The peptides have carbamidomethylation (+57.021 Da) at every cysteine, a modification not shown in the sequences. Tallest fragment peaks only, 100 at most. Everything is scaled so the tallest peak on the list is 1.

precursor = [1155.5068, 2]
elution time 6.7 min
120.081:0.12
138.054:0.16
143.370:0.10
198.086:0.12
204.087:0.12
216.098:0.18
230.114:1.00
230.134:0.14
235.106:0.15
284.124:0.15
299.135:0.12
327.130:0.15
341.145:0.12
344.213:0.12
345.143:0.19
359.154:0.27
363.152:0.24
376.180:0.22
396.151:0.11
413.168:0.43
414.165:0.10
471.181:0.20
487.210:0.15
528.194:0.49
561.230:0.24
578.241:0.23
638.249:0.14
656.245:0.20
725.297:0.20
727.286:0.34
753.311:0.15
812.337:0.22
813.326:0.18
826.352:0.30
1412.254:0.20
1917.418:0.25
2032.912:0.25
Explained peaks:
120.08: imm. F
216.10: y3-H2O
230.11: b2
284.12: internal PGE
341.15: b3-H2O
345.14: y4-H2O
359.15: b3
363.15: y4
413.17: internal PGEE
487.21: b4
528.19: internal PGEED
578.24: y7
656.25: internal PGEEDQ
725.30: y8
753.31: b7-NH3
812.34: y9
Best candidate: TQEQPGEEDQAVSVSFGGTEGSA
ID confidence: fairly high
Elemental formula: C94H144N26O42 | Theoretical neutral mass: 2308.9931 Da | Error: +2.6 ppm | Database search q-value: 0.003 | From protein: Defensin, alpha, 42 (Defa42, D3YX03) | Location: 31-53 | Species: Mus musculus | Residues whose order the peaks leave open: T1-Q2, P5-V14, G17-T19, E20-A23

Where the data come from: The specimen is from Mus musculus. Recorded for this sample: extract: 80% acetonitrile supernatant, HLB solid phase extraction, reduced and alkylated peptides. Which protease was used? None; the peptides were measured undigested. The data come from Q Exactive.